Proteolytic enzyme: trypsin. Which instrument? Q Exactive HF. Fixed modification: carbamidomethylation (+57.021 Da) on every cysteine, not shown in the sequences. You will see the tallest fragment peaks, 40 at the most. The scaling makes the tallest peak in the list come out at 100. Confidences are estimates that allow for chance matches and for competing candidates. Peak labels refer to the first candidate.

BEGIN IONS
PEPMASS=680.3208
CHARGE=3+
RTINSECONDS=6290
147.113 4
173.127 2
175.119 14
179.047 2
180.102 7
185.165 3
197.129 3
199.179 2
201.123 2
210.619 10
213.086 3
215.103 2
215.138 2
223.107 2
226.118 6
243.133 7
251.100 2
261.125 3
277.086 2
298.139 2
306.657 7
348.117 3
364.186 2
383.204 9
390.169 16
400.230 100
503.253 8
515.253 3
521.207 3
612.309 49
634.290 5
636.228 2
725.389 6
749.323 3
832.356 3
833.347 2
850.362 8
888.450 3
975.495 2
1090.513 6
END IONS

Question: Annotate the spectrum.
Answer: 175.119 is y1 +R, 400.230 is y3 +PQ, 515.253 is y4 +D, 612.309 is y5 +P, 306.657 is y5^2, 725.389 is y6 +I, 888.450 is y7 +Y, 975.495 is y8 +S, 1090.513 is y9 +D, 261.125 is b2 +IM(ox), 390.169 is b3 +E, 503.253 is b4 +L, 634.290 is b5 +M, 749.323 is b6 +D, 850.362 is b7 +T, 383.204 is y3-NH3, 298.139 is y5-NH3^2, 197.129 is b2-CH4SO, 832.356 is b7-H2O, 173.127 is internal TV-CO, 201.123 is internal TV, 213.086 is internal PD, 215.103 is internal VD, 215.138 is internal EL-CO, 223.107 is internal SY-CO, 226.118 is internal PQ, 243.133 is internal EL, 251.100 is internal SY, 277.086 is internal M(ox)E, 348.117 is internal MDT, 364.186 is internal SYI, 521.207 is internal M(ox)ELM, 833.347 is b7-H2O M+1

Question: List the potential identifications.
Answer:
#1 IM(ox)ELMDTVDSYIPDPQR - 99%

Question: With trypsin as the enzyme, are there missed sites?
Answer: No, none.

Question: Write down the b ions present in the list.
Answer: b2, b3, b4, b5, b6 and b7.

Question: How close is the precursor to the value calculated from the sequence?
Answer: Error in ppm: +0.9 (calculated m/z 680.3202).